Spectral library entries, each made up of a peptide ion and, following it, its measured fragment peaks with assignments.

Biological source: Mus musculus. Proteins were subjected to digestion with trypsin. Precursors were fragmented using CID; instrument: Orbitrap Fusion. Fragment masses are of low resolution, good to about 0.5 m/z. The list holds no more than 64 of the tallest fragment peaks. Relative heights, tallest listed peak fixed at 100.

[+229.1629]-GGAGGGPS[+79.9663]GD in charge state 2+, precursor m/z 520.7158
471.7:100 (p-98^2)
488.1:22
405.2:17
511.8:15 (p-18^2)
462.5:5
496.2:5
473.4:5
514.7:4
415.3:4 (b3)
586.3:4 (b6)
500.3:4
455.3:4
626.2:3 (y7)
454.1:3
529.4:3 (b5)
482.1:2
569.1:2 (y6)
494.2:2 (y5-18)
376.7:2
504.0:1
480.8:1
644.6:1
850.3:1 (b8)
474.5:1
502.8:1
Reliability: secure, 99%